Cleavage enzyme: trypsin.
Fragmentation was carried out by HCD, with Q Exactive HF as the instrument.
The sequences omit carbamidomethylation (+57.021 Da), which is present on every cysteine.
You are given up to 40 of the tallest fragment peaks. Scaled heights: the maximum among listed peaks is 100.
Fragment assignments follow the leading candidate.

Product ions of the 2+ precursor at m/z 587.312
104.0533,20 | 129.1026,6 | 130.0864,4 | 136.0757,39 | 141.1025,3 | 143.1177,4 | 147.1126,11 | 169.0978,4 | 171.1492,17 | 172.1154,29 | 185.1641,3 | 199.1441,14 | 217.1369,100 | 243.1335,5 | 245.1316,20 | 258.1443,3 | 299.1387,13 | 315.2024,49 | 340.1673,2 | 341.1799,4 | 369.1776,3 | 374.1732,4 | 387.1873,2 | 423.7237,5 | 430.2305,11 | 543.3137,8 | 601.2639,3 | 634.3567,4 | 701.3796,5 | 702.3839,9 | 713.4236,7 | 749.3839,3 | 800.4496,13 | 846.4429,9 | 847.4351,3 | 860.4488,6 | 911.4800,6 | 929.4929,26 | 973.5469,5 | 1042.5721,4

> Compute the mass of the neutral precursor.
Take the m/z, subtract 1.00728, multiply what remains by 2, and you get 1172.609 Da.

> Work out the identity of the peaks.
147.1126 is y1 +K, 315.2024 is y3 +PA, 430.2305 is y4 +D, 543.3137 is y5 +I, 713.4236 is y7 +GI, 800.4496 is y8 +S, 929.4929 is y9 +E, 1042.5721 is y10 +I, 245.1316 is b2 +MI, 374.1732 is b3 +E, 129.1026 is y1-H2O, 130.0864 is y1-NH3, 911.4800 is y9-H2O, 217.1369 is a2, 141.1025 is int(PA-CO), 169.0978 is int(PA), 243.1335 is int(IE), 258.1443 is int(SGI), 387.1873 is int(IESG), 104.0533 is immonium M

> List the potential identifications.
1. MIESGIIDPAK (prob. 99%)

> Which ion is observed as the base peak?
It is a2 at m/z 217.1369: the first 2 residues (MI), charge 1+, minus CO.